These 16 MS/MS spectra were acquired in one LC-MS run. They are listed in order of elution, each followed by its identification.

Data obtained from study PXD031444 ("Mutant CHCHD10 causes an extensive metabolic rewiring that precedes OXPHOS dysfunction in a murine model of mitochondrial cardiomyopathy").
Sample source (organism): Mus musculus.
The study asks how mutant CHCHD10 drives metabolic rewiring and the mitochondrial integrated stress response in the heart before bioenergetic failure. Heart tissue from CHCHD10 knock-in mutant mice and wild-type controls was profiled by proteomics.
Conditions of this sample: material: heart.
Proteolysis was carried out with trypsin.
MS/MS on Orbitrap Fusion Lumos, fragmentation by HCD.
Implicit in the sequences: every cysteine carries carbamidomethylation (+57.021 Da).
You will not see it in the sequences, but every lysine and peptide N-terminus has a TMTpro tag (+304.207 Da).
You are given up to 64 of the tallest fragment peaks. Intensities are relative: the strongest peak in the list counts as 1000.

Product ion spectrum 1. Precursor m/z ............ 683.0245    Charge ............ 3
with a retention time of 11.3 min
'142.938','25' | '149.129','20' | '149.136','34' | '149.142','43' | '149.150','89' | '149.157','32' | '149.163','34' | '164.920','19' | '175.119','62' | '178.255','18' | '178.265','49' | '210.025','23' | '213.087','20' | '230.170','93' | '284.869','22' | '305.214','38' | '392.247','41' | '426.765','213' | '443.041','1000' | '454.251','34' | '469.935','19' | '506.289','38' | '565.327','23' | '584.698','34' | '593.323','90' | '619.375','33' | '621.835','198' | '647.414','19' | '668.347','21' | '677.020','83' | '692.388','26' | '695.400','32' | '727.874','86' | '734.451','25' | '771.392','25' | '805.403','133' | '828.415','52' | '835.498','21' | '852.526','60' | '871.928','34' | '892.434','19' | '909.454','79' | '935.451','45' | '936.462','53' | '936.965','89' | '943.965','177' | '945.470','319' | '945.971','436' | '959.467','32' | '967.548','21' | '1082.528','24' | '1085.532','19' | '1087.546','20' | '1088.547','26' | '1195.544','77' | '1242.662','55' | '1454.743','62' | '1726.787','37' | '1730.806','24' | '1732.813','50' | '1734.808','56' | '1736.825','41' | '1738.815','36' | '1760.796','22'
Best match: SNSPDSSTDTSGKR
Assignment confidence: 99%
Other candidates: none
Intensity explained: 30%
Backbone bonds with an ion: 8 of 13
Neutral mass: 2046.052 Da
Matched peaks:
426.765: y5++
621.835: y9++
805.403: b5
593.323: b3
727.874: y11++
677.020: p-H2O+++
1195.544: b9
1454.743: y11
175.119: y1
852.526: y5
1242.662: y9
828.415: y13++
392.247: b1
305.214: tag ion
506.289: b2
734.451: y4-NH3
771.392: y12++
565.327: a3
835.498: y5-NH3
967.548: y6
892.434: b6
647.414: y3-NH3

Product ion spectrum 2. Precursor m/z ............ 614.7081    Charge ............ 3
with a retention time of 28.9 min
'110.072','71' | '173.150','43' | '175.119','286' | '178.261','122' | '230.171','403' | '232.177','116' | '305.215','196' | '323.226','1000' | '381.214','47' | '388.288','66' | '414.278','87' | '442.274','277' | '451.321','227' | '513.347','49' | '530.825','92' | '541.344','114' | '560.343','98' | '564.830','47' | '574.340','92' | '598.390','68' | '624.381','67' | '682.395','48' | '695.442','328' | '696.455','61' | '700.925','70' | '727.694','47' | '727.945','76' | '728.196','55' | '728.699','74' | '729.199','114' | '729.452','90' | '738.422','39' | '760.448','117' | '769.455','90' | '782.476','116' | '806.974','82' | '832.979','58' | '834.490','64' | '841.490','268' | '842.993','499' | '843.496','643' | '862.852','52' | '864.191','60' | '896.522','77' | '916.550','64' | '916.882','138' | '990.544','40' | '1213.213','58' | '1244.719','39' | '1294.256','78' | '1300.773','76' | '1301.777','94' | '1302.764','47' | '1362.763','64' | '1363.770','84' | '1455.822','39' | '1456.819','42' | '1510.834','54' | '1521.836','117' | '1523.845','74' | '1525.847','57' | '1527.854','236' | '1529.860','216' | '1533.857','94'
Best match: HSGEKPFK
Assignment confidence: 90%
Other candidates: none
Intensity explained: 17%
Backbone bonds with an ion: 4 of 7
Neutral mass: 1841.102 Da
Matched peaks:
695.442: y3
442.274: b1
451.321: y1
305.215: tag ion
574.340: b5++
414.278: a1
110.072: Imm-H
700.925: y7++
598.390: y2
1244.719: b6

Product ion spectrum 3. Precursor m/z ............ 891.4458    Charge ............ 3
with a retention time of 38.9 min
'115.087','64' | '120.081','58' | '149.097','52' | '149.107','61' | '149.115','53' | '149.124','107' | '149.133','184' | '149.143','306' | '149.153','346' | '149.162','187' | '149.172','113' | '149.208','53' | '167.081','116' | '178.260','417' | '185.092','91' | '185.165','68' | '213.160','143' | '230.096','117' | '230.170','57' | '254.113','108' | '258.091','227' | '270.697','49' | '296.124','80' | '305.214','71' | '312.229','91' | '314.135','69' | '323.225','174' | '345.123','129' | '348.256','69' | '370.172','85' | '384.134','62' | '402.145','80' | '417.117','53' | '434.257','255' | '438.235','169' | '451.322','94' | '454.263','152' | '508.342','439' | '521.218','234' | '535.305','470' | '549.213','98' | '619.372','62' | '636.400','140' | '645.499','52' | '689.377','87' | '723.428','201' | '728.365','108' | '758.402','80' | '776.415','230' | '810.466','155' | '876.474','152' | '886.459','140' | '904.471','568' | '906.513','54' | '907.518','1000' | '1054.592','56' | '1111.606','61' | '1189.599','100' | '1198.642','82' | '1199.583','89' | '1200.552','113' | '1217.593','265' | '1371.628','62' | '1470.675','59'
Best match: ETPGSQPSEPCSGFPSSQGK
Assignment confidence: 99%
Other candidates: none
Intensity explained: 64%
Backbone bonds with an ion: 15 of 19
Neutral mass: 2671.316 Da
Matched peaks:
907.518: y6
904.471: b6
535.305: b2
508.342: y2
1217.593: b9
434.257: b1
776.415: b5
258.091: PC internal
723.428: y4
810.466: y5
454.263: y6++
876.474: a6
636.400: y3
886.459: b6-H2O
345.123: PCS internal
230.096: PC-CO internal
167.081: PS-H2O internal
728.365: y11++
1189.599: a9
549.213: PCSGF internal
451.322: y1
185.092: PS internal
1199.583: b9-H2O
689.377: b4
370.172: PGSQ internal
1198.642: y9
402.145: PCSG internal
296.124: PSE-H2O internal
758.402: b5-H2O
305.214: tag ion
314.135: PSE internal
619.372: y3-NH3
1111.606: y8
120.081: Imm-F
1054.592: y7

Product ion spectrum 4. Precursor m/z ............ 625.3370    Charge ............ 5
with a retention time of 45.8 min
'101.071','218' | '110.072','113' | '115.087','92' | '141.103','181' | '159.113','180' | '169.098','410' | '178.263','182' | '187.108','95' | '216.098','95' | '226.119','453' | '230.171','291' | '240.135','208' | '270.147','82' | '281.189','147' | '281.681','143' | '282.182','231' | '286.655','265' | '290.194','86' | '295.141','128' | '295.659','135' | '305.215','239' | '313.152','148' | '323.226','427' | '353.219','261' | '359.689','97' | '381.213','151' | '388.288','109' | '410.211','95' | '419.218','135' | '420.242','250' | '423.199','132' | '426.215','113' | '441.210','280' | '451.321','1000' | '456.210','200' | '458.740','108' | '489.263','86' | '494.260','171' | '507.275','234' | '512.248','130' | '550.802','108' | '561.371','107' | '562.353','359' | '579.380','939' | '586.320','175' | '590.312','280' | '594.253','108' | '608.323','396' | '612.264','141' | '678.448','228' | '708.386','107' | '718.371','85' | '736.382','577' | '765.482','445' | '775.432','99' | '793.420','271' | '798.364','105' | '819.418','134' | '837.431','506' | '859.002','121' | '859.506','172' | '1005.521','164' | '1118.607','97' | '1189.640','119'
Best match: DSTQTPAIAPQSQPAATDSSVSVQK
Assignment confidence: 99%
Other candidates: none
Intensity explained: 70%
Backbone bonds with an ion: 12 of 24
Neutral mass: 3121.649 Da
Matched peaks:
451.321: y1
579.380: y2
736.382: b4
837.431: b5
226.119: PQ internal
765.482: y4
169.098: PA internal
608.323: b3
562.353: y2-NH3
590.312: b3-H2O
441.210: PQSQ internal
353.219: PAIA internal
420.242: b1
305.215: tag ion
507.275: b2
282.182: PAI internal
678.448: y3
101.071: Imm-Q
240.135: PAA internal
456.210: PAATD internal
141.103: PA-CO internal
159.113: SV-CO internal
1005.521: b7
313.152: PQS internal
281.681: y2-NH3++
819.418: b5-H2O
295.141: PQS-H2O internal
1189.640: b9
708.386: a4
561.371: y2-H2O
1118.607: b8
187.108: SV internal
216.098: QS internal
489.263: b2-H2O
290.194: y2++
718.371: b4-H2O
270.147: TPA internal

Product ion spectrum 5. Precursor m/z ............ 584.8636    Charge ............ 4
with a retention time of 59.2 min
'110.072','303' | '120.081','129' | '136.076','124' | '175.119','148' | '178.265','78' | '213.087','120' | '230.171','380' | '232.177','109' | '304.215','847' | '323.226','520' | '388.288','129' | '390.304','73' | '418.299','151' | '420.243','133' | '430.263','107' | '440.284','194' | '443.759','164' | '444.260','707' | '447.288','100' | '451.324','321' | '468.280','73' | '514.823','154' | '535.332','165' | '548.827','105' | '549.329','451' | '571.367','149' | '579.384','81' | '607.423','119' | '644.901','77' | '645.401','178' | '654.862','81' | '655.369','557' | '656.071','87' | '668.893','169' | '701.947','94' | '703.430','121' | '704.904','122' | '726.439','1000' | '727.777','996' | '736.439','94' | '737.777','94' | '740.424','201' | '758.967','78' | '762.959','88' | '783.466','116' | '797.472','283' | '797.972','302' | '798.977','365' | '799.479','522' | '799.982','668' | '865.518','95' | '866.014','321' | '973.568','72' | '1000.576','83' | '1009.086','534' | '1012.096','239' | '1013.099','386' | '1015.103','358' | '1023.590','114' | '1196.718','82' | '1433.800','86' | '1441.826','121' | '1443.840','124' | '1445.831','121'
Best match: YKQIFLGGVDKR
Assignment confidence: 99%
Other candidates: none
Intensity explained: 22%
Backbone bonds with an ion: 6 of 11
Neutral mass: 2335.425 Da
Matched peaks:
304.215: y2++
799.982: b9-NH3++ 13C
799.479: b9-NH3++
440.284: a1
514.823: b3++
571.367: b4++
175.119: y1
120.081: Imm-F
136.076: Imm-Y
607.423: y2
865.518: b10++
644.901: b5++
468.280: b1

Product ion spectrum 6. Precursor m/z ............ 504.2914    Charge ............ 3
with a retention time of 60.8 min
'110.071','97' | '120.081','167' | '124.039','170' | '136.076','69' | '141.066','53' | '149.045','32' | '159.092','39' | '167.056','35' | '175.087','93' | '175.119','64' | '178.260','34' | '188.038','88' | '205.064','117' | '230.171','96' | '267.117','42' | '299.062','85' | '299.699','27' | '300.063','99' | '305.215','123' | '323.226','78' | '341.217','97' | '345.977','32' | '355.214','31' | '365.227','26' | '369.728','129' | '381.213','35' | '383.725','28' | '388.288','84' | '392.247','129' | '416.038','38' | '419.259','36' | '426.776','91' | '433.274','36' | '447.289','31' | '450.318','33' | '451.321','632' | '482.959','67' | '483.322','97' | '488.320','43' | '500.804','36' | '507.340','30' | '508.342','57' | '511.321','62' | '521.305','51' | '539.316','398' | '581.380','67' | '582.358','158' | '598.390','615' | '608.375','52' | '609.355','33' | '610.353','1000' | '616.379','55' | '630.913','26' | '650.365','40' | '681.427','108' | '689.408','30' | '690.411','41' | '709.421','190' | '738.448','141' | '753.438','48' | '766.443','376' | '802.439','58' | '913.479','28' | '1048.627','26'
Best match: SFAVGM[Oxidation]FK
Assignment confidence: 99%
Other candidates: none
Intensity explained: 63%
Backbone bonds with an ion: 7 of 7
Neutral mass: 1509.852 Da
Matched peaks:
610.353: b3
451.321: y1
598.390: y2
539.316: b2
766.443: b5
709.421: b4
120.081: Imm-F
582.358: a3
738.448: a5
392.247: b1
305.215: tag ion
205.064: GM[Oxidation] internal
681.427: a4
482.959: p-CH4SO+++
511.321: a2
802.439: y4
521.305: b2-H2O
913.479: b6
299.699: y2++

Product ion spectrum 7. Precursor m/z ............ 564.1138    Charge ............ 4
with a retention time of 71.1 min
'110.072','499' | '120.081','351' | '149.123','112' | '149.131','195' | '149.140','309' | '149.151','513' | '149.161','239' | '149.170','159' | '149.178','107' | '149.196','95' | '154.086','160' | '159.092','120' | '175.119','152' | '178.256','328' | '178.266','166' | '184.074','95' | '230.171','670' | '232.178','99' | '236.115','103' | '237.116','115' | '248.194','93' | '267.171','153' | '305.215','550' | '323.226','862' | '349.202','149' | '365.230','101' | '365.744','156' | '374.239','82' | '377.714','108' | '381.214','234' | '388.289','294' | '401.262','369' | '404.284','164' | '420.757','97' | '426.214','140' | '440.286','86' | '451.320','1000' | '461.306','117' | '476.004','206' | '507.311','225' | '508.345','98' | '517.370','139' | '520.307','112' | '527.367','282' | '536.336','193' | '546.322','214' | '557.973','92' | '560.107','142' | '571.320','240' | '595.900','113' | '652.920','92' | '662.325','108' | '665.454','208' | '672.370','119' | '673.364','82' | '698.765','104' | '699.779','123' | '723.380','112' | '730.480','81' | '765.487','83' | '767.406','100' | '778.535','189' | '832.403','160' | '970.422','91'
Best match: VLFTALNHGLKK
Assignment confidence: 99%
Other candidates: none
Intensity explained: 25%
Backbone bonds with an ion: 7 of 11
Neutral mass: 2252.426 Da
Matched peaks:
451.320: y1
305.215: tag ion
110.072: Imm-H
120.081: Imm-F
527.367: y4++
404.284: b1
517.370: b2
595.900: y5++
652.920: y6++
765.487: b4

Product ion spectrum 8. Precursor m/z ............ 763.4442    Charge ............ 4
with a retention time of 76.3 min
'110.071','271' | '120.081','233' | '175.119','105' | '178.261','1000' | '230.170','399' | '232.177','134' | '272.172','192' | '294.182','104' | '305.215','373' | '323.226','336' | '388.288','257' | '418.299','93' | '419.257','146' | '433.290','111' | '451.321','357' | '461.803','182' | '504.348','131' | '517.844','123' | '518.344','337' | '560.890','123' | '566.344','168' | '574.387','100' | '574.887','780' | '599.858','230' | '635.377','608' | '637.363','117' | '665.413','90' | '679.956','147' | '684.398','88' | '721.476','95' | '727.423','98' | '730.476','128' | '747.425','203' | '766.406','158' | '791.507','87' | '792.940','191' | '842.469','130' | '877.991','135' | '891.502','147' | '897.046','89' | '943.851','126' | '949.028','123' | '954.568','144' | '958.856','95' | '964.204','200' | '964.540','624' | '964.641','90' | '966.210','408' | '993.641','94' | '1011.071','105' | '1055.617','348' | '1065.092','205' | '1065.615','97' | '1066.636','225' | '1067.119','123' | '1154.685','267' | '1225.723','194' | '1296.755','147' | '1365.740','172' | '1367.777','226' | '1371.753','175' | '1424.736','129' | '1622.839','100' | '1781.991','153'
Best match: NFAEKAPSMVAAAVTYSKPR
Assignment confidence: 90%
Other candidates: none
Intensity explained: 33%
Backbone bonds with an ion: 16 of 19
Neutral mass: 3049.748 Da
Matched peaks:
635.377: b6++
305.215: tag ion
1055.617: y6
1154.685: y7
120.081: Imm-F
599.858: b5++
1225.723: y8
272.172: y2
792.940: b9++
766.406: b4
1781.991: y14
1296.755: y9
891.502: y14++
419.257: b1
954.568: y5
877.991: b11++
842.469: b10++
949.028: b13++
637.363: b3
175.119: y1
727.423: b8++
684.398: y10++
791.507: y4

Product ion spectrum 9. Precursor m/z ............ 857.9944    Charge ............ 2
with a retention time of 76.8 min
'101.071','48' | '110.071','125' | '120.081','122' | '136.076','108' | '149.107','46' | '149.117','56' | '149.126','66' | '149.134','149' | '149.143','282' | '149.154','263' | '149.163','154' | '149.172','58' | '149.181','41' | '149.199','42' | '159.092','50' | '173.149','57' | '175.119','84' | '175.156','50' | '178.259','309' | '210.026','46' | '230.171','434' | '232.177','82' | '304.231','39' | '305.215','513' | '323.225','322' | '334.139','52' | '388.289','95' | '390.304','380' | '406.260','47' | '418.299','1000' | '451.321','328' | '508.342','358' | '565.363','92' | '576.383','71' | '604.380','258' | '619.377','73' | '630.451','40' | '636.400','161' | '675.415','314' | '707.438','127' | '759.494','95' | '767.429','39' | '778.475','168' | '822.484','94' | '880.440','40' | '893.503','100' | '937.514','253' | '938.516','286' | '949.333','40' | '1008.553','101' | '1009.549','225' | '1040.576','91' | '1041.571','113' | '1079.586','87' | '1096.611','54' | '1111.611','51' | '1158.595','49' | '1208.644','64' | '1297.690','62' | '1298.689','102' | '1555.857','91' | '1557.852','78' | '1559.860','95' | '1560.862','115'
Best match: LWAFDAAQGK
Assignment confidence: 99%
Other candidates: none
Intensity explained: 56%
Backbone bonds with an ion: 9 of 9
Neutral mass: 1713.974 Da
Matched peaks:
418.299: b1
305.215: tag ion
390.304: a1
508.342: y2
451.321: y1
675.415: b3
938.516: b5 13C
604.380: b2
937.514: b5
778.475: y5
636.400: y3
707.438: y4
120.081: Imm-F
1041.571: y7 13C
1008.553: b6
893.503: y6
822.484: b4
1040.576: y7
1079.586: b7
619.377: y3-NH3
576.383: a2
1297.690: y9
334.139: AFD internal
1111.611: y8
159.092: Imm-W
101.071: Imm-Q

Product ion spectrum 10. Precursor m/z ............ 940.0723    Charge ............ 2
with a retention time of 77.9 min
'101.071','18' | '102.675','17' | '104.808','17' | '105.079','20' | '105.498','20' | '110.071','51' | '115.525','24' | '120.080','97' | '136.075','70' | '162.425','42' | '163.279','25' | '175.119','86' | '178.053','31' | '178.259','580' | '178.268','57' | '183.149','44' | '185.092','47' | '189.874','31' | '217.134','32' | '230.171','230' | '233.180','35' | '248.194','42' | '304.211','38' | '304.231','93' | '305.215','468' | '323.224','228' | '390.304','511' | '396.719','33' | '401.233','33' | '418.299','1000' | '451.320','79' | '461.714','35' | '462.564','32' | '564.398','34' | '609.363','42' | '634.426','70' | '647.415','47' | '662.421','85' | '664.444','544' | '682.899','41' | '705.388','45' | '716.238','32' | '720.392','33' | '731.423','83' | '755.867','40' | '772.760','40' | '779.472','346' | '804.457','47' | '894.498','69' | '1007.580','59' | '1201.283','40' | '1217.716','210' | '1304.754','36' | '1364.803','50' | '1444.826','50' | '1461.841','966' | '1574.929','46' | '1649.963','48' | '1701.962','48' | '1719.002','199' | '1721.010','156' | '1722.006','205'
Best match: LPFPIIDDKGR
Assignment confidence: 99%
Other candidates: none
Intensity explained: 61%
Backbone bonds with an ion: 8 of 10
Neutral mass: 1878.130 Da
Matched peaks:
418.299: b1
1461.841: y10
664.444: y3
390.304: a1
305.215: tag ion
779.472: y4
1217.716: y8
120.080: Imm-F
175.119: y1
662.421: b3
731.423: y10++
634.426: a3
894.498: y5
1007.580: y6
1444.826: y10-NH3
647.415: y3-NH3
609.363: y8++
682.899: y9++

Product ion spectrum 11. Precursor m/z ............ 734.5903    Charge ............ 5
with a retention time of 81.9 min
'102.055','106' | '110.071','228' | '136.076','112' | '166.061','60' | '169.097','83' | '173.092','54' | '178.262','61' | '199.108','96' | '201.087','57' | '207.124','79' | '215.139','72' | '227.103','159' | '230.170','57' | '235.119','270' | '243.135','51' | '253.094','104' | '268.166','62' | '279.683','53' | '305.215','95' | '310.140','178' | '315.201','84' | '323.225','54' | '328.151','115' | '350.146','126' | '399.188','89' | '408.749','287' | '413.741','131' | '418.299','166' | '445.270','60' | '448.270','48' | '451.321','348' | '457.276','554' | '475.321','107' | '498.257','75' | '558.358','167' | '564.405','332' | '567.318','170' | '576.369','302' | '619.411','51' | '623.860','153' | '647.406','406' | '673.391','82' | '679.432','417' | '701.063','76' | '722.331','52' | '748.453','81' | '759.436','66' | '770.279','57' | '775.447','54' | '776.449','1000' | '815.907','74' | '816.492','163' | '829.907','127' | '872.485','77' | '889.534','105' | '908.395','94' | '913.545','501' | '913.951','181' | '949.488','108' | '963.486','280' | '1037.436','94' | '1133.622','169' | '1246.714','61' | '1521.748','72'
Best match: LGTAEIEDAMADHPAVPETAVIGYPHDIK
Assignment confidence: 99%
Other candidates: none
Intensity explained: 86%
Backbone bonds with an ion: 19 of 28
Neutral mass: 3667.915 Da
Matched peaks:
776.449: b5
457.276: y5++
913.545: y5
679.432: y3
647.406: b4
451.321: y1
564.405: y2
576.369: b3
408.749: y4++
963.486: b16++
235.119: HP internal
110.071: Imm-H
913.951: b15++
310.140: PET-H2O internal
567.318: y7++
558.358: b3-H2O
418.299: b1
816.492: y4
227.103: PE internal
623.860: y8++
829.907: b13++
350.146: DHP internal
328.151: PET internal
136.076: Imm-Y
475.321: b2
102.055: Imm-E
889.534: b6
253.094: DH internal
199.108: PE-CO internal
305.215: tag ion
399.188: PETA internal
169.097: PA internal
673.391: y9++
748.453: a5
207.124: HP-CO internal
872.485: y13++
498.257: PETAV internal
215.139: EI-CO internal
1521.748: b12
759.436: y11++
268.166: PAV internal
1246.714: y8
201.087: AE internal
173.092: TA internal
243.135: EI internal
619.411: a4
448.270: y5-H2O++

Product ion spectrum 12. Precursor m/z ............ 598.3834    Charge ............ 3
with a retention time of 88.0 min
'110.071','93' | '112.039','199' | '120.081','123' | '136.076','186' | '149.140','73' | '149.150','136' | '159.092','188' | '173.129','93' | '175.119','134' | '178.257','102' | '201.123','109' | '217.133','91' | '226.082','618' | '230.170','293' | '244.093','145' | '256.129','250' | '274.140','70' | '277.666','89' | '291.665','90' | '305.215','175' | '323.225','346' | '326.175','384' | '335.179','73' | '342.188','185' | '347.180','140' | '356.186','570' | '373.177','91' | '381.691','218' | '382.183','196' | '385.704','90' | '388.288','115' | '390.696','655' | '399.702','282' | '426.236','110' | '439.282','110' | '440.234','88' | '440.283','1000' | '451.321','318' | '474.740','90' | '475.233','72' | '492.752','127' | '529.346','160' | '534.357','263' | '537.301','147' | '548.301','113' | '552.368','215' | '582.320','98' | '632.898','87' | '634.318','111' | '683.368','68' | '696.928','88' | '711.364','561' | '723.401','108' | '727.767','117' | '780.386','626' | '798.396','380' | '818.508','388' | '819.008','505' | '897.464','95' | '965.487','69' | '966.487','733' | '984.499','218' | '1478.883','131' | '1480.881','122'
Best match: KLWLDQLLR
Assignment confidence: 90%
Other candidates: none
Intensity explained: 6%
Backbone bonds with an ion: 3 of 8
Neutral mass: 1792.128 Da
Matched peaks:
159.092: Imm-W
305.215: tag ion
529.346: y4
175.119: y1
696.928: b6++
632.898: b5++

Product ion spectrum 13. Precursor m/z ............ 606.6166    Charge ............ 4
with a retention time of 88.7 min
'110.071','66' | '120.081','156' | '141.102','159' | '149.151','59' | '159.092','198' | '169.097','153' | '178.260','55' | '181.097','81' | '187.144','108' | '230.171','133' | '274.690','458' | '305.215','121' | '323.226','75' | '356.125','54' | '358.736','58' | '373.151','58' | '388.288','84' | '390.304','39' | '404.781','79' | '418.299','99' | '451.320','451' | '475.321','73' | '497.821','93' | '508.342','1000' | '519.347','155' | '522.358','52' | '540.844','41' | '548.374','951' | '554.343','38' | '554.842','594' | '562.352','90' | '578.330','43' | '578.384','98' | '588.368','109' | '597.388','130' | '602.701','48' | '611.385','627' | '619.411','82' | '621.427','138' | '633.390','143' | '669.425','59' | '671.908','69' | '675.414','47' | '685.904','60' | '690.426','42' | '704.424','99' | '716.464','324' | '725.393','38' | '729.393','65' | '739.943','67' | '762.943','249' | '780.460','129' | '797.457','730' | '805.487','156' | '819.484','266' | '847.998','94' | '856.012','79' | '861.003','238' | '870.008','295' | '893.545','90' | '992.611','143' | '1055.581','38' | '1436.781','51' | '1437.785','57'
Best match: GISAFLVPM[Oxidation]PTPGLTLGK
Assignment confidence: 90%
Other candidates: KAWNIWADIPAPK via the M+1 peak (10%)
The fragments do not clearly separate these candidates.
Intensity explained: 24%
Backbone bonds with an ion: 9 of 17
Neutral mass: 2422.437 Da
Matched peaks (first sequence):
508.342: y2
451.320: y1
120.081: Imm-F
633.390: b4
992.611: b7
621.427: y3
780.460: b5
305.215: tag ion
562.352: b3
893.545: b6
475.321: b2

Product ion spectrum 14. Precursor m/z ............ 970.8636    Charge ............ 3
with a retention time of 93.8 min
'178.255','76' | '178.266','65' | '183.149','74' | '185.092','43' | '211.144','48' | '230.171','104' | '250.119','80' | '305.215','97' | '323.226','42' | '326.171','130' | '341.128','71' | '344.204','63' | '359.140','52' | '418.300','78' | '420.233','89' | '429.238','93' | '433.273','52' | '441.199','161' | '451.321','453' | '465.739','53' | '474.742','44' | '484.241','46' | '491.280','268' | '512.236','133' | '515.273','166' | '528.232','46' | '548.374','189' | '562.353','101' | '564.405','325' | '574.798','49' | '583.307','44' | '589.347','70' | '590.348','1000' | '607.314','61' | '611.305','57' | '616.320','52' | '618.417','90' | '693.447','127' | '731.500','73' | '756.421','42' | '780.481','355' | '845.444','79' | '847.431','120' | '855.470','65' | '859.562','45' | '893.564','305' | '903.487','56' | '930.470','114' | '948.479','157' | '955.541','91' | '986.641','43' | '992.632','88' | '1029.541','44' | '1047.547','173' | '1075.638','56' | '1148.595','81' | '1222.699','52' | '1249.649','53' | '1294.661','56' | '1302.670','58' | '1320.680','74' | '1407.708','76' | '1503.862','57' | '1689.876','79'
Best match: GEVPCTVTTASPLDDAVLSELK
Assignment confidence: 99%
Other candidates: none
Intensity explained: 68%
Backbone bonds with an ion: 15 of 21
Neutral mass: 2909.569 Da
Matched peaks:
590.348: b3
451.321: y1
780.481: y4
564.405: y2
893.564: y5
491.280: b2
1047.547: b7
441.199: PLDD internal
948.479: b6
512.236: PLDDA internal
326.171: EVP internal
693.447: y3
847.431: b5
930.470: b6-H2O
562.353: a3
305.215: tag ion
429.238: VLSE internal
992.632: y6
1148.595: b8
1407.708: b11
1320.680: b10
183.149: PL-CO internal
341.128: PCT-H2O internal
1302.670: b10-H2O
1503.862: y11
611.305: PLDDAV internal
1249.649: b9
359.140: PCT internal
211.144: PL internal
1029.541: b7-H2O
185.092: SP internal

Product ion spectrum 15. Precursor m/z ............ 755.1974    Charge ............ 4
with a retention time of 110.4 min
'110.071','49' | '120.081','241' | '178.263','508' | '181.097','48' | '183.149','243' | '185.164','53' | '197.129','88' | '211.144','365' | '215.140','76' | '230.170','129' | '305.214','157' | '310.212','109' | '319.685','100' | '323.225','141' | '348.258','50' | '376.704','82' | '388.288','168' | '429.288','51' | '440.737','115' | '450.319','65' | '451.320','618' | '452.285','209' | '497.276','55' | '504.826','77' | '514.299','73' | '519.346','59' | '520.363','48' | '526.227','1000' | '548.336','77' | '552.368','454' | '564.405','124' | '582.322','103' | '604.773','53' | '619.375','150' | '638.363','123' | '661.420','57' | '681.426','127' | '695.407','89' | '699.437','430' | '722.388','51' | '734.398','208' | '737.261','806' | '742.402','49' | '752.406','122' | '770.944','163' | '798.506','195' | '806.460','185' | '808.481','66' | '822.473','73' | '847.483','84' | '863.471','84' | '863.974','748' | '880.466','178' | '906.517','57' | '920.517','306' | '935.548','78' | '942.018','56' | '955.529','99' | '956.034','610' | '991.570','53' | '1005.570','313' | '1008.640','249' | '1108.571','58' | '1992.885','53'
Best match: FWNQLDKADIAVPLVFTK
Assignment confidence: 99%
Other candidates: none
Intensity explained: 59%
Backbone bonds with an ion: 15 of 17
Neutral mass: 3016.760 Da
Matched peaks:
863.974: b9++
451.320: y1
956.034: b11++
552.368: y2
699.437: y3
211.144: PL internal
1005.570: b12++
920.517: b10++
1008.640: y6
183.149: PL-CO internal
120.081: Imm-F
452.285: b1
734.398: b3-H2O
798.506: y4
806.460: b8++
880.466: b4
770.944: b7++
305.214: tag ion
619.375: DKA internal
681.426: y3-H2O
638.363: b2
752.406: b3
310.212: VPL internal
197.129: VP internal
548.336: DK internal
504.826: y6++
1108.571: b6
661.420: LDK internal

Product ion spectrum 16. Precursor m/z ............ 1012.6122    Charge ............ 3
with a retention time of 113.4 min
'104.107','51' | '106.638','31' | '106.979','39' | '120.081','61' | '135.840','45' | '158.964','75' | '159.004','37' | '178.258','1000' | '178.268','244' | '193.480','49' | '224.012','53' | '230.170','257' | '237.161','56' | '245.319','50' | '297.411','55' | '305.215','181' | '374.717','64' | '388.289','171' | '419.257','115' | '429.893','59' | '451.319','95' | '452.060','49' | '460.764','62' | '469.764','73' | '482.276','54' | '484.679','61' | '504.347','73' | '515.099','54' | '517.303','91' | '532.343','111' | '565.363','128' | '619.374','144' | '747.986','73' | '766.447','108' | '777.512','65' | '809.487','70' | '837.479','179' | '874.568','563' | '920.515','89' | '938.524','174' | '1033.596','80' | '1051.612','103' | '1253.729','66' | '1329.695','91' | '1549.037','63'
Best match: NLSFATIYDVLSTKPVLNK
Assignment confidence: 90%
Other candidates: none
Intensity explained: 46%
Backbone bonds with an ion: 13 of 18
Neutral mass: 3034.815 Da
Matched peaks:
874.568: y5
305.215: tag ion
837.479: b5
938.524: b6
619.374: b3
565.363: y2
419.257: b1
532.343: b2
766.447: b4
1051.612: b7
451.319: y1
1329.695: b9
920.515: b6-H2O
1033.596: b7-H2O
747.986: y8++
504.347: a2
809.487: a5
777.512: y4
120.081: Imm-F